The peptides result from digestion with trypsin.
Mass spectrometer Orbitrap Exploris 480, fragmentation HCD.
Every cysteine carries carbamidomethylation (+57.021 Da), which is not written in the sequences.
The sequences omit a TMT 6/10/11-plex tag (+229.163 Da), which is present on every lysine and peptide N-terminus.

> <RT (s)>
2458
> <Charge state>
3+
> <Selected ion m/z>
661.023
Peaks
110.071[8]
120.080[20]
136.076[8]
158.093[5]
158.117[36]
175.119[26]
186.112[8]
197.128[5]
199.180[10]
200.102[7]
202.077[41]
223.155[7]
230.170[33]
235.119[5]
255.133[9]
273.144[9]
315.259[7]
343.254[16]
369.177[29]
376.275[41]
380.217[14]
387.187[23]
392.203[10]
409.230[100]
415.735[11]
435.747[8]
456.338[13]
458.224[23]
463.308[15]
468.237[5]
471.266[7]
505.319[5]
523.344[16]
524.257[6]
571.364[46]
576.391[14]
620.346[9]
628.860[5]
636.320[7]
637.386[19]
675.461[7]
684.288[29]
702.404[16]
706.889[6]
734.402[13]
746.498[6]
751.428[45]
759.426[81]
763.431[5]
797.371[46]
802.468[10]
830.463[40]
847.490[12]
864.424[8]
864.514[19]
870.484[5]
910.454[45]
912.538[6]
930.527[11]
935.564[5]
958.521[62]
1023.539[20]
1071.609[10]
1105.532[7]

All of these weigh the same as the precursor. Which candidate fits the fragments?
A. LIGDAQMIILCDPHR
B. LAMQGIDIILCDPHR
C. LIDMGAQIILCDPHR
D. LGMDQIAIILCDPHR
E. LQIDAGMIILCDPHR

Choice C (LIDMGAQIILCDPHR). Matched ions (b and y): 11 for A, 10 for B, 15 for C, 10 for D and 10 for E.

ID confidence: 0.99
Annotated peaks:
- 110.071: imm H
- 158.093: y1-NH3
- 175.119: y1
- 200.102: int AQ
- 230.170: tag ion
- 235.119: int PH
- 315.259: a1
- 343.254: b1
- 392.203: y3-NH3
- 409.230: y3
- 456.338: b2
- 524.257: y4
- 571.364: b3
- 684.288: y5
- 702.404: b4
- 759.426: b5
- 797.371: y6
- 802.468: a6
- 830.463: b6
- 910.454: y7
- 930.527: a7
- 958.521: b7
- 1023.539: y8
- 1071.609: b8